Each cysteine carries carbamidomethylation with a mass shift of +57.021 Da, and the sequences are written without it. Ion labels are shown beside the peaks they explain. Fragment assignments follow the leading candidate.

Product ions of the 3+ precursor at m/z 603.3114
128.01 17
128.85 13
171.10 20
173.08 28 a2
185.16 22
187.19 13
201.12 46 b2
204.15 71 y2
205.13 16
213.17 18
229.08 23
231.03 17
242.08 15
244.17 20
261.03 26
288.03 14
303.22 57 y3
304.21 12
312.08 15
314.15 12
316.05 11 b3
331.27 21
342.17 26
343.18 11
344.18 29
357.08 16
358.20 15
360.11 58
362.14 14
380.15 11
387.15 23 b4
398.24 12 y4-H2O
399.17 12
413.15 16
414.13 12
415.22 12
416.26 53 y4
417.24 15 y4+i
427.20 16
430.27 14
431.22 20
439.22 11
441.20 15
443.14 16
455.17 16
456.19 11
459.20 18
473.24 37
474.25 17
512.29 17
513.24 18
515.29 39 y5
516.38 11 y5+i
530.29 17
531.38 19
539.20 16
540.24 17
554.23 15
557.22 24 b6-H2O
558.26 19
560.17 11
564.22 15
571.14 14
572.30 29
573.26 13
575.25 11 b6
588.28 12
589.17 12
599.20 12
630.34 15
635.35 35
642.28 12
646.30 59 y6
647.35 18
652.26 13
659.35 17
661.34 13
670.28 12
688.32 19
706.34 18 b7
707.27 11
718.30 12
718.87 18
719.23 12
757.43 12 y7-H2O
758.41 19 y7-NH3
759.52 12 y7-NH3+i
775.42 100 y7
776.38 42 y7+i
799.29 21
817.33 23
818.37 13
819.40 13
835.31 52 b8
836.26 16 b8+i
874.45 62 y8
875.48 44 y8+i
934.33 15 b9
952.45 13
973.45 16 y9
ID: VTDASTMEVVEMVLVGK
Assignment confidence: 99%
Theoretical neutral mass: 1806.9107 Da | Precursor mass error: +0.9 ppm | Bonds covered: 13 of 16 | Protein match: Acetylglutamate kinase (argB, Q116Q9) | Position in protein: 95-111 | Species: Trichodesmium erythraeum | Precursor neutral mass: 1806.912 Da | Order not fixed by the main ion series: V1-T2, S5-T6, G16-K17

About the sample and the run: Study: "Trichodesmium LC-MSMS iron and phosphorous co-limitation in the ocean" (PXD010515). Species of origin: Trichodesmium erythraeum IMS101. Enzyme: trypsin. Data were collected on Orbitrap Fusion. The fragment scans are low resolution (about ±0.5 m/z).